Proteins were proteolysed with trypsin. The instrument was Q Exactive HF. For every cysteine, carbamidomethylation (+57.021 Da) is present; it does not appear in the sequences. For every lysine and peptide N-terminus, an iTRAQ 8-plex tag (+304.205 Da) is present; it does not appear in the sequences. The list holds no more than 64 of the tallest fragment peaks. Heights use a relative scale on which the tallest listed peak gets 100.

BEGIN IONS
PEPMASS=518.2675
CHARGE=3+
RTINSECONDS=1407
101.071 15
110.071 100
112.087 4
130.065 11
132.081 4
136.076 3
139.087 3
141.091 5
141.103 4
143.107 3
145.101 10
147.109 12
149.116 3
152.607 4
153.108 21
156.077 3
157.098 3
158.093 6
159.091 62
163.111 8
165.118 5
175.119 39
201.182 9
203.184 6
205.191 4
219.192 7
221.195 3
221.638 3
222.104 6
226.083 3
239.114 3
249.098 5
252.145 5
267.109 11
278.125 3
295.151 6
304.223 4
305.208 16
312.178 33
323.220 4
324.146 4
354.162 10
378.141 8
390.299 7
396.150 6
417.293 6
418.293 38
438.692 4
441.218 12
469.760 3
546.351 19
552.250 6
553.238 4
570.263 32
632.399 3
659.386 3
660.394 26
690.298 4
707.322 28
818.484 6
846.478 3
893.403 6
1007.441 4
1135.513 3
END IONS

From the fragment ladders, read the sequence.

Since the precursor at m/z 518.2675 has charge 3+, its neutral mass is 1551.781 Da.

y ions, from the C-terminus, starting at water plus a proton (19.018):
y1 175.119: +156.101 = R
y2 312.178: +137.059 = H
y3 441.218: +129.040 = E
y4 570.263: +129.045 = E
y5 707.322: +137.059 = H
y6 893.403: +186.081 = W
y7 1007.441: +114.038 = N
y8 1135.513: +128.072 = Q
Gap from the last y ion to MH+: 417.27 = L/I with the terminal +304.21

b series, N-terminal residue first, counted from a proton (1.007):
b1 418.293: +417.286 = L/I with the terminal +304.21
b2 546.351: +128.058 = Q
b3 660.394: +114.043 = N
b4 846.478: +186.084 = W

We match the spectrum to IQNWHEEHR, calculated mass 1551.785 Da. The masses do not tell L from I, so that choice is not read from the ladders.

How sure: 99%
Peak labels:
101.071	imm(Q)
110.071	imm(H)
112.087	imm(R-NH3)
158.093	y1-NH3
159.091	imm(W)
175.119	y1
239.114	HE-CO internal
249.098	HE-H2O internal
267.109	HE internal
295.151	y2-NH3
312.178	y2
324.146	WH internal
354.162	y5^2+
378.141	HEE-H2O internal
390.299	a1
396.150	HEE internal
418.293	b1
438.692	y6-NH3^2+
441.218	y3
546.351	b2
552.250	y4-H2O
553.238	y4-NH3
570.263	y4
632.399	a3
660.394	b3
690.298	y5-NH3
707.322	y5
818.484	a4
846.478	b4
893.403	y6
1007.441	y7
1135.513	y8